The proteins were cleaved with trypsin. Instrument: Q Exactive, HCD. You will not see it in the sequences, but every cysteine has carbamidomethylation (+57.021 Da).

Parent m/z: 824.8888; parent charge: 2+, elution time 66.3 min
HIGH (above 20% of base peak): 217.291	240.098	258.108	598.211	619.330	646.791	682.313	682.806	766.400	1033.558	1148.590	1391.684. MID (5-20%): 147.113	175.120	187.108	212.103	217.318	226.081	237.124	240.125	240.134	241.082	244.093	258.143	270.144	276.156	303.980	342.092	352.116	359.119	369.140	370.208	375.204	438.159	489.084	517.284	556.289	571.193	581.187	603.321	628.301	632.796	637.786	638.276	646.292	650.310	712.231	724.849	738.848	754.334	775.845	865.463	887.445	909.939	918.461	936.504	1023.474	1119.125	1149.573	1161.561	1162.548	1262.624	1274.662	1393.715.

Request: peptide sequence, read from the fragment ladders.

The precursor ion (m/z 824.8888, charge 2+) has a neutral mass of 1647.763 Da.

y-ion series, C-terminus onward, starting at 19.018 (water plus a proton):
y1 147.113: +128.095 = K
y2 276.156: +129.043 = E
y ion 619.330: +343.174 = a gap of unknown composition
y ion 766.400: +147.070 = F
y ion 865.463: +99.063 = V
y ion 936.504: +71.041 = A
y ion 1033.558: +97.054 = P
y ion 1148.590: +115.032 = D
y ion 1262.624: +114.034 = N
y ion 1391.684: +129.060 = E
Step from the last y ion to MH+: 257.09 = a gap that fits C(+57.02) + P, or E + Q (order open)

Combined: [gap 257.09]ENDPAVF[gap 343.174]EK. These steps give only the mass of each gap.

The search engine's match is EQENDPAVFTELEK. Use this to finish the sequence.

EQ weighs 257.101, for the gap of 257.09.
TEL weighs 343.174, for the gap of 343.174.
The whole peptide comes to 1647.763 Da, against 1647.763 measured.

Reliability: 0.99
Peak annotations: [(147.113, "y1 +K"), (276.156, "y2 +E"), (619.330, "y5 +TEL"), (766.400, "y6 +F"), (865.463, "y7 +V"), (936.504, "y8 +A"), (1033.558, "y9 +P"), (517.284, "y9 2+"), (1148.590, "y10 +D"), (1262.624, "y11 +N"), (1391.684, "y12 +E"), (258.108, "b2 +EQ"), (258.143, "y2-H2O"), (240.098, "b2-H2O"), (241.082, "b2-NH3"), (369.140, "b3-H2O"), (598.211, "b5-H2O"), (226.081, "EN-H2O internal"), (244.093, "EN internal"), (359.119, "END internal")]